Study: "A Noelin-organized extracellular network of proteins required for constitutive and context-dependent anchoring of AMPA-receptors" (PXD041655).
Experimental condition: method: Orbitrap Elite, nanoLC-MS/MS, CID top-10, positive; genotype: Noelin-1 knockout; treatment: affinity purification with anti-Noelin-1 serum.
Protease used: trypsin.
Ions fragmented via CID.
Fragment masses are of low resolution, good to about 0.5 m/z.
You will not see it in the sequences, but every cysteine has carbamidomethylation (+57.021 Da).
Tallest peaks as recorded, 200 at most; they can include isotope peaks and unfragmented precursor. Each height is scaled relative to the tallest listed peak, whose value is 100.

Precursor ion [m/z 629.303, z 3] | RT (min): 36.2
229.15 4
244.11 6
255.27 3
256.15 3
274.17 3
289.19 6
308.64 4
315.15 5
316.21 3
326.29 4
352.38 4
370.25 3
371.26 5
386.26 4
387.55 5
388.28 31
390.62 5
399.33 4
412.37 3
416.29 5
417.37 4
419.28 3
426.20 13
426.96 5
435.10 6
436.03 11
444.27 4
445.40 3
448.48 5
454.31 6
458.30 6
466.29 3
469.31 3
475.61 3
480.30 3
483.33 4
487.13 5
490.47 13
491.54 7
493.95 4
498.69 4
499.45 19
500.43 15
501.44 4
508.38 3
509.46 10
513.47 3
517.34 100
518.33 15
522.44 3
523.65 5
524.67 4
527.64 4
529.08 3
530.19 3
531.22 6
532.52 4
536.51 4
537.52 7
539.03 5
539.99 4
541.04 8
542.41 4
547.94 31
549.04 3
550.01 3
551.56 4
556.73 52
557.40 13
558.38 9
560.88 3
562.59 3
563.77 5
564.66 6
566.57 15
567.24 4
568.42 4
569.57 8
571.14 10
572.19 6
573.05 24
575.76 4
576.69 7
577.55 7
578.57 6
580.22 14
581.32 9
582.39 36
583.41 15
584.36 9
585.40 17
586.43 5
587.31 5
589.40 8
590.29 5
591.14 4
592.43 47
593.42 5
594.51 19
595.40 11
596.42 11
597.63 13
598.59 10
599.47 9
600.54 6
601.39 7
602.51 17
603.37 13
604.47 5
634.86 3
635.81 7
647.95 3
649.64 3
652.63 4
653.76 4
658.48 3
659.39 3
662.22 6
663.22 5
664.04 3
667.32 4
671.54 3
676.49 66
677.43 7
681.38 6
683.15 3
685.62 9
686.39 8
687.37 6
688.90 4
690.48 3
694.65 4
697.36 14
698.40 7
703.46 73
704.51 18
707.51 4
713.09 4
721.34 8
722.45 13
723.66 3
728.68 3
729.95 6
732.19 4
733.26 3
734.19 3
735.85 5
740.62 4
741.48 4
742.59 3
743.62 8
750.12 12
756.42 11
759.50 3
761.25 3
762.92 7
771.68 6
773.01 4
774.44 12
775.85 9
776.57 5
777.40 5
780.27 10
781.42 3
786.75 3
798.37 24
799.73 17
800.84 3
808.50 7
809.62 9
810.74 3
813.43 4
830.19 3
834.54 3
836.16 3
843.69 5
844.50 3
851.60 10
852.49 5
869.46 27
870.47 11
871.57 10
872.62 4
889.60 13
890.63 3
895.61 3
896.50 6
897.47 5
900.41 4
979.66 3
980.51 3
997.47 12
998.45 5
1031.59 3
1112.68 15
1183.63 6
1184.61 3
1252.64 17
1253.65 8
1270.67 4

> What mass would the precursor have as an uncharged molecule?
Using (m/z − 1.00728) × 3, the mass is 1884.887 Da.

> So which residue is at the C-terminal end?
Arginine (R)

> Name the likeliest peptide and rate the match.
- LPDQQDTAQDASVEVNR, confident, 99%

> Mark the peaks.
y2 at 289.19, y3 at 388.28, y4 at 517.34, y6 at 703.46, y7 at 774.44, y8 at 889.60, y9^2 at 509.46, b3 at 326.29, b4 at 454.31, b5 at 582.39, b6 at 697.36, b7 at 798.37, b8 at 869.46, b9 at 997.47, b9^2 at 499.45, b10 at 1112.68, b10^2 at 556.73, b11 at 1183.63, b11^2 at 592.43, b12 at 1270.67, b13^2 at 685.62, b14^2 at 750.12, b15^2 at 799.73, y7-18 at 756.42, b9-18^2 at 490.47, b10-18^2 at 547.94, b12-18 at 1252.64, b13-18^2 at 676.49, y4 isotope at 518.33, b5 isotope at 583.41, b6 isotope at 698.40, y6 isotope at 704.51, b8 isotope at 870.47, y8 isotope at 890.63, b9 isotope at 998.45, b11 isotope at 1184.61, b12-18 isotope at 1253.65

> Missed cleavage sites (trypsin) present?
The peptide contains none.